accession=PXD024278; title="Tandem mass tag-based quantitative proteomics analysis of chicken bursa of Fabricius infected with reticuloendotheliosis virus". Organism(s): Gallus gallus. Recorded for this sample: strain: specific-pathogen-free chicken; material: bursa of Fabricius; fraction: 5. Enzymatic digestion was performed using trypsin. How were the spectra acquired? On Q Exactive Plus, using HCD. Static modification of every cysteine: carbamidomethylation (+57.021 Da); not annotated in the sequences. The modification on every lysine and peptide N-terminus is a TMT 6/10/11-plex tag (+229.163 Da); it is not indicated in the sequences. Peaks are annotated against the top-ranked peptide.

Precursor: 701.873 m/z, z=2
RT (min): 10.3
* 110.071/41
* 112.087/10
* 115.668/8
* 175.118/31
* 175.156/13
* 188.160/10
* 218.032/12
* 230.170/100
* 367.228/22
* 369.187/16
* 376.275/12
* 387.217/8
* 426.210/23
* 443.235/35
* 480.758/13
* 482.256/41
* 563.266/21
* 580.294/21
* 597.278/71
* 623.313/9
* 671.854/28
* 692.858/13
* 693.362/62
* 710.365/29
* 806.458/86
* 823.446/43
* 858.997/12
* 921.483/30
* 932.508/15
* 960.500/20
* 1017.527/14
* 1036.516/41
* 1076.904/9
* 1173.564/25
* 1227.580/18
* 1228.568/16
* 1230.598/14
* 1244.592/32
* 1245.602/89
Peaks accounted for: {"175.12": "y1 +R", "443.24": "y4 +GPN", "580.29": "y5 +H", "806.46": "y7 +LL", "921.48": "y8 +D", "1036.52": "y9 +D", "367.23": "b1 +H", "482.26": "b2 +D", "597.28": "b3 +D", "710.37": "b4 +L", "823.45": "b5 +L", "960.50": "b6 +H", "480.76": "b6²⁺", "1017.53": "b7 +G", "369.19": "y3-NH3", "426.21": "y4-NH3", "563.27": "y5-NH3", "932.51": "a6", "692.86": "parent-H2O²⁺", "693.36": "parent-NH3²⁺", "110.07": "immonium H", "112.09": "immonium R-NH3", "230.17": "whole tag"}
Proposed sequence: HDDLLHGPNR
Assignment confidence: 99%
Runners-up: -
Modified residues: only the fixed ones
Chemical formula: C57[13C]4H96N19[15N]O18
Precursor neutral mass: 1401.731 Da